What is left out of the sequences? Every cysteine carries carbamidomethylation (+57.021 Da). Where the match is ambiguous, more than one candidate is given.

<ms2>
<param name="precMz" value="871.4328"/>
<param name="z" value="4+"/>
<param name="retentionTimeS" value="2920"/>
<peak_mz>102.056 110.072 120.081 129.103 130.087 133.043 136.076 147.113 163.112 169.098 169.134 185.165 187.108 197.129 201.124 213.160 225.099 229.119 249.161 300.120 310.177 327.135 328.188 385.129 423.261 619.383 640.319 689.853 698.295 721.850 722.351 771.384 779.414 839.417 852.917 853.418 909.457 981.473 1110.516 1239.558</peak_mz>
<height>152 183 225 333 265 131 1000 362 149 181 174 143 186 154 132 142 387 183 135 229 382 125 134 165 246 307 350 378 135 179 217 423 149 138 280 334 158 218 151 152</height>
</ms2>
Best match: IADAHVDKAESAAVYYLVLDVEESDCPVLYK [90%]
Precursor mass error: +1.7 ppm
Intensity explained: 78%
Bonds covered: 14 of 30
Organism: Equus caballus
Precursor neutral mass: 3481.702 Da
Residues whose order the peaks leave open: I1-D7, K8-A13, V18-V21, S24-D25, P27-V28
Explained peaks: 136.076 -> immonium Y, 771.384 -> b15++, 310.177 -> y2+, 689.853 -> b14++, 147.113 -> y1+, 640.319 -> b13++, 853.418 -> b16++ isotope, 129.103 -> y1-H2O+, 619.383 -> y5+, 852.917 -> b16++, 130.087 -> y1-NH3+, 423.261 -> y3+, 981.473 -> y8+, 722.351 -> b7+, 229.119 -> int(LD), 110.072 -> immonium H, 169.134 -> int(PV-CO), 909.457 -> b17++, 197.129 -> int(PV), 102.056 -> immonium E, 1239.558 -> y10+, 1110.516 -> y9+, 779.414 -> y6+, 185.165 -> int(LV-CO), 213.160 -> int(LV), 328.188 -> int(VLD), 201.124 -> int(LD-CO), 133.043 -> immonium C(cam), 327.135 -> int(YY)

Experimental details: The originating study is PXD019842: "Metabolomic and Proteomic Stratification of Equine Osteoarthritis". Organism of origin: Equus caballus. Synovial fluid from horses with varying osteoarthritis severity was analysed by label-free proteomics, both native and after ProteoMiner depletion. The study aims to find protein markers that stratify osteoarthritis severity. Recorded for this sample: material: synovial fluid; extract: native (no depletion). The enzyme used for digestion was trypsin. The instrument used was Q Exactive.